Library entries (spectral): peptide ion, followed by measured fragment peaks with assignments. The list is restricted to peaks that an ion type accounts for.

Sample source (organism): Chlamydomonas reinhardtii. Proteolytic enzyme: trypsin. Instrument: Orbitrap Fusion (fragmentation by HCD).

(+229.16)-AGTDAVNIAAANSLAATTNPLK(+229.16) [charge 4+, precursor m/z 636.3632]
<peaks>
185.128; I=3 internal IA
200.139; I=5 internal NI-CO
202.083; I=5 internal NS
214.119; I=7 internal VN
228.134; I=6 internal NI
230.170; I=19 intact tag
257.124; I=4 internal AAN
285.155; I=4 internal AVN
293.710; I=18 y3(2+)
301.206; I=3 b1
376.276; I=100 y1
489.361; I=22 y2
574.306; I=24 b4
586.414; I=92 y3
645.342; I=66 b5
700.459; I=20 y4
715.424; I=5 y12(2+)
716.414; I=6 a6
744.410; I=46 b6
801.504; I=17 y5
858.453; I=99 b7
902.554; I=18 y6
971.544; I=9 b8
973.589; I=16 y7
1042.570; I=6 b9
1044.619; I=16 y8
1113.606; I=7 b10
</peaks>
Assignment confidence: very strong

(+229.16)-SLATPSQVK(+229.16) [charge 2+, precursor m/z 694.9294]
<peaks>
230.171; I=45 intact tag
289.209; I=4 a1
313.152; I=2 internal PSQ
317.202; I=20 b1
376.276; I=33 y1
402.296; I=8 a2
412.220; I=2 internal PSQV
412.279; I=2 b2-H2O
430.287; I=25 b2
473.329; I=8 a3
475.345; I=14 y2
501.325; I=39 b3
574.380; I=9 a4
584.366; I=5 b4-H2O
586.373; I=2 y3-NH3
602.372; I=64 b4
672.427; I=4 y4-H2O
685.926; I=33 parent-H2O(2+)
690.441; I=7 y4
769.487; I=2 y5-H2O
787.490; I=100 y5
870.528; I=2 y6-H2O
888.539; I=33 y6
896.508; I=3 b7-H2O
914.515; I=18 b7
941.568; I=2 y7-H2O
959.576; I=26 y7
1013.584; I=13 b8
1072.666; I=14 y8
</peaks>
Assignment confidence: very strong

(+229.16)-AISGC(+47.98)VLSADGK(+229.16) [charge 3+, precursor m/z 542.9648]
<peaks>
141.066; I=2 internal SA-H2O
159.077; I=15 internal SA
173.129; I=1 internal IS-CO
183.113; I=6 internal IS-H2O
187.072; I=3 internal AD
201.124; I=4 internal IS
230.170; I=7 intact tag
274.104; I=6 internal SAD
274.666; I=2 y3(2+)
282.183; I=1 internal VLS-H2O
300.191; I=1 internal VLS
301.209; I=9 b1
344.694; I=1 y5-H2O(2+)
376.276; I=12 y1
386.299; I=2 a2
395.124; I=1 internal SGC(+47.98)V
414.292; I=36 b2
433.298; I=82 y2
501.324; I=7 b3
530.313; I=7 y3-H2O
540.337; I=2 b4-H2O
548.325; I=100 y3
558.347; I=12 b4
619.363; I=40 y4
688.384; I=9 y5-H2O
706.396; I=56 y5
709.341; I=49 b5
780.412; I=6 a6
808.410; I=12 b6
819.477; I=2 y6
</peaks>
Assignment confidence: strong

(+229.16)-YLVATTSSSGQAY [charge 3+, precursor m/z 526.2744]
<peaks>
101.071; I=5 imm Q
136.076; I=54 imm Y
145.061; I=8 internal SG
175.072; I=5 internal SS
182.081; I=99 y1
186.088; I=13 internal GQ
230.171; I=28 intact tag
253.119; I=24 y2
273.120; I=9 internal SGQ
344.158; I=4 internal SGQA
360.154; I=5 internal SSGQ
365.242; I=6 a1
393.234; I=29 b1
478.325; I=7 a2
506.318; I=74 b2
577.397; I=4 a3
605.388; I=100 b3
676.424; I=96 b4
759.462; I=25 b5-H2O
777.474; I=36 b5
860.504; I=19 b6-H2O
947.540; I=10 b7-H2O
965.550; I=11 b7
1034.575; I=8 b8-H2O
1052.588; I=6 b8
</peaks>
Assignment confidence: very strong

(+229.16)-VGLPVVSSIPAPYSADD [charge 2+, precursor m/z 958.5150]
<peaks>
136.076; I=2 imm Y
141.102; I=3 internal PA-CO
159.077; I=4 internal SA
169.097; I=10 internal PA
187.072; I=2 internal AD
230.170; I=4 intact tag
233.129; I=29 internal PY-CO
249.072; I=13 y2
251.103; I=3 internal YS
261.124; I=22 internal PY
266.150; I=5 internal PAP
274.103; I=6 internal SAD
296.197; I=2 internal PVV
301.244; I=3 a1
320.109; I=2 y3
329.239; I=8 b1
330.145; I=12 internal PYS-H2O
332.161; I=2 internal APY
348.156; I=23 internal PYS
383.229; I=1 internal PVVS
386.260; I=10 b2
389.131; I=2 y4-H2O
407.141; I=9 y4
419.194; I=12 internal APYS
429.214; I=9 internal PAPY
437.164; I=3 internal YSAD
471.350; I=11 a3
499.345; I=59 b3
534.221; I=29 internal PYSAD
570.201; I=5 y5
587.284; I=5 internal PAPYSA
596.399; I=4 b4
649.248; I=14 y6-H2O
667.259; I=100 y6
695.467; I=46 b5
738.296; I=9 y7
766.540; I=6 a6
794.536; I=36 b6
817.338; I=4 y8-H2O
835.349; I=47 y8
853.574; I=2 a7
863.559; I=5 b7-H2O
881.568; I=28 b7
940.605; I=10 a8
948.433; I=3 y9
950.590; I=56 b8-H2O
968.600; I=75 b8
1053.690; I=21 a9
1063.674; I=47 b9-H2O
1081.684; I=61 b9
1178.734; I=4 b10
1221.784; I=4 a11
1249.775; I=25 b11
</peaks>
Assignment confidence: very strong

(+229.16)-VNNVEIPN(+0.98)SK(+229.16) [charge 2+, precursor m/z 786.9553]
<peaks>
230.171; I=64 intact tag
301.244; I=15 a1
329.238; I=20 b1
376.276; I=17 y1
443.284; I=10 b2
463.309; I=100 y2
529.332; I=6 a3
557.325; I=17 b3
578.339; I=16 y3
628.398; I=7 a4
656.399; I=22 b4
657.389; I=10 y4-H2O
675.391; I=91 y4
870.530; I=14 a6
898.523; I=72 b6
917.507; I=16 y6
1110.602; I=59 b8
1244.688; I=10 y9
</peaks>
Assignment confidence: very strong